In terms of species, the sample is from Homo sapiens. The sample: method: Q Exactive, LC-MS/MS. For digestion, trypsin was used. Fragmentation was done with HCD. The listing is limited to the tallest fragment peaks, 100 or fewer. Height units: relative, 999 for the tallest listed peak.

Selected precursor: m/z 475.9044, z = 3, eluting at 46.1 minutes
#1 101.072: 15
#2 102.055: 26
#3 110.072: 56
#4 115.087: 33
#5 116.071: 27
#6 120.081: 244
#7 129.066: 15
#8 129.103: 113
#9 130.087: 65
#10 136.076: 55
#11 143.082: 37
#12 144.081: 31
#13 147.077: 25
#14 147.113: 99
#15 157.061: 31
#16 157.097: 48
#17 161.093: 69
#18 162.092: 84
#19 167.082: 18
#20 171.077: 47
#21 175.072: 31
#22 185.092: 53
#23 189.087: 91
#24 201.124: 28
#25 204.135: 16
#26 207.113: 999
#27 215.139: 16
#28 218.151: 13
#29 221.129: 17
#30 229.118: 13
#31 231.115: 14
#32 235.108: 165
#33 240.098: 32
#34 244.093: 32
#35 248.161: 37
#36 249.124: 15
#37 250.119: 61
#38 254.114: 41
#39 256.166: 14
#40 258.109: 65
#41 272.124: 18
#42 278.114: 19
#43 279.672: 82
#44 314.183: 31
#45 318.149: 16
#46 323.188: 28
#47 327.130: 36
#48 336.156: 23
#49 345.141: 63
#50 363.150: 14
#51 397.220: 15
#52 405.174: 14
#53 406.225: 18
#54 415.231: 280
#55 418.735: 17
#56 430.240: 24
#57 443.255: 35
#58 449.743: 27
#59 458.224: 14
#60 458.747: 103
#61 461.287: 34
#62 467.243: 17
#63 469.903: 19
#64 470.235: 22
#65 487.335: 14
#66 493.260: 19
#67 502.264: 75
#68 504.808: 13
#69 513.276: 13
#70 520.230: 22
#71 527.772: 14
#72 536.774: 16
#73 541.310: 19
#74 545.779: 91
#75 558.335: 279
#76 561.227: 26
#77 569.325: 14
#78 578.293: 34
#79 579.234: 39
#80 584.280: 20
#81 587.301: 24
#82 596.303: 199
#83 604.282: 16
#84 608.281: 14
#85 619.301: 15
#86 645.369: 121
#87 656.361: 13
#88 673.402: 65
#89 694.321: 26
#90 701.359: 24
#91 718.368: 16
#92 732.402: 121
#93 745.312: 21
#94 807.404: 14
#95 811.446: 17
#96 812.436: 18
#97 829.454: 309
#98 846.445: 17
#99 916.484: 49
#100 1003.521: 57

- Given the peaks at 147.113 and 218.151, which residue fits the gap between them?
  The interval measures 71.038 and matches alanine (A), residue mass 71.037.

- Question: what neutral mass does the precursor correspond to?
  1424.691 Da, the result of (m/z minus 1.00728) times 3.

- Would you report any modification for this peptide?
  No reportable modification.

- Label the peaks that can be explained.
  207.113 [a(2)], 829.454 [y(8)], 415.231 [y(8)++], 558.335 [y(5)], 120.081 [immonium F], 596.303 [y(12)++], 235.108 [b(2)], 645.369 [y(6)], 732.402 [y(7)], 129.103 [y(1)-H2O], 458.747 [y(9)++], 147.113 [y(1)], 189.087 [internal TS], 545.779 [y(11)++], 279.672 [y(5)++], 502.264 [y(10)++], 161.093 [internal TS-CO], 130.087 [y(1)-NH3], 1003.521 [y(10)], 185.092 [internal SP], 916.484 [y(9)], 157.097 [internal SP-CO], 171.077 [internal TS-H2O], 254.114 [internal SSP-H2O], 461.287 [y(4)], 175.072 [internal SS], 314.183 [y(6)-H2O++], 157.061 [internal SS-H2O], 323.188 [y(6)++], 201.124 [y(2)-NH3], 449.743 [y(9)-H2O++], 147.077 [internal SS-CO], 587.301 [y(12)-H2O++], 336.156 [b(3)], 470.235 [precursor-NH3+++], 469.903 [precursor-H2O+++], 493.260 [y(10)-H2O++], 541.310 [y(5)-NH3], 167.082 [internal SP-H2O], 812.436 [y(8)-NH3], 406.225 [y(8)-H2O++], 272.124 [internal SSP], 811.446 [y(8)-H2O], 221.129 [internal FT-CO], 318.149 [b(3)-H2O], 536.774 [y(11)-H2O++], 249.124 [internal FT], 405.174 [b(4)-H2O], 363.150 [internal TSSS], 231.115 [internal FT-H2O], 218.151 [y(2)]

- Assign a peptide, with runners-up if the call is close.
  SFTSSSPSSPSRAK
Assignment confidence: firm

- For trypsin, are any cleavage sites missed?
  Uncut after R12; total 1.

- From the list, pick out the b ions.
  b2 and b3.

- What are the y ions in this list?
  y1, y2, y4, y5, y6, y7, y8, y9, y10, y11 and y12.

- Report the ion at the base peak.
  The ion a(2) accounts for m/z 207.113: the first 2 residues (SF), charge 1+, minus CO.